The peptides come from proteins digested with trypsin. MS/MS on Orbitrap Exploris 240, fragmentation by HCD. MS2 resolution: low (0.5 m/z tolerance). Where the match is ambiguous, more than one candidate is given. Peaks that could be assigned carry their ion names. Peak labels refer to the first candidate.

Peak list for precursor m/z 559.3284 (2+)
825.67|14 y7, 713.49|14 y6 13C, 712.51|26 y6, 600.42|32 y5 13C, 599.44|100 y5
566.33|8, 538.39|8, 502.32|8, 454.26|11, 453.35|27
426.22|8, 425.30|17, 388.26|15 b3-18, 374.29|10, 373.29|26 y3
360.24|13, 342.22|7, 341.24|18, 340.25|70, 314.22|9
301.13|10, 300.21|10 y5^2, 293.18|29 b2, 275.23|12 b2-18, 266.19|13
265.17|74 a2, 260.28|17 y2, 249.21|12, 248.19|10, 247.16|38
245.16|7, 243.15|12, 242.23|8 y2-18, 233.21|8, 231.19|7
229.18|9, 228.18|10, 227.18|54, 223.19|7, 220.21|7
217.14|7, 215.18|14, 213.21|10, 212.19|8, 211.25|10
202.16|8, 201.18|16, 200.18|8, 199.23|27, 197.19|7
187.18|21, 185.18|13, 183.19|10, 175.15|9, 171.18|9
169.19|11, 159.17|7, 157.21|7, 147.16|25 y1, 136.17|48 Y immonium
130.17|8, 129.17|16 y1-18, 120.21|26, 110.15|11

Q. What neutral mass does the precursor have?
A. With 1.00728 as the proton mass, (m/z − 1.00728) × 2 = 1116.642 Da.

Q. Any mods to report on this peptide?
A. None.

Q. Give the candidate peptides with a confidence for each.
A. EYILPELLK
Conf.: 99%